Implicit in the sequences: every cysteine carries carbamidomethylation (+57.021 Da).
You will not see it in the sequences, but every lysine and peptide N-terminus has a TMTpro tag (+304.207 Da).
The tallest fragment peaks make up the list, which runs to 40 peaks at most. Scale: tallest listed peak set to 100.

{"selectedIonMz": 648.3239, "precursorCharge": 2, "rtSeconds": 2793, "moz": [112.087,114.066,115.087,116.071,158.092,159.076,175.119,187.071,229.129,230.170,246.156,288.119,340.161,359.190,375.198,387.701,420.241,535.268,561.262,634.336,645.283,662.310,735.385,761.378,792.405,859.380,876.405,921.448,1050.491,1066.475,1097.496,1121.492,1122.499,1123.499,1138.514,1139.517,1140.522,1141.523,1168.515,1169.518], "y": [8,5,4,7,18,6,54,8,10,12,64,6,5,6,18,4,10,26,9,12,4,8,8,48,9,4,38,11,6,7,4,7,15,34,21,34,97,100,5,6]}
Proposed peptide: DDVTGEEAR
Match confidence: almost certain, 99%
Molecular formula: C46[13C]7H87N13[15N]2O22
Calculated mass: 1294.6326 Da
Backbone bonds with an ion: 8 of 8
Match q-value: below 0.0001
Protein match: Inactive tyrosine-protein kinase 7 (PTK7, Q13308)
Neutral mass: 1294.633 Da
Ion assignments:
112.087: Imm-R-NH3
158.092: y1-NH3
159.076: int(TG)
175.119: y1
187.071: int(GE)
229.129: y2-NH3
246.156: y2
288.119: int(TGE)
375.198: y3
420.241: b1
535.268: b2
561.262: y5
634.336: b3
645.283: y6-NH3
662.310: y6
735.385: b4
761.378: y7
792.405: b5
859.380: y8-NH3
876.405: y8
921.448: b6
1050.491: b7

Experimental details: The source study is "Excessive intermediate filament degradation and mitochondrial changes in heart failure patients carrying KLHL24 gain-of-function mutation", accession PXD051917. The analysed material came from Homo sapiens. Protease used: trypsin. The instrument was Orbitrap Exploris 480, and the fragmentation method was HCD.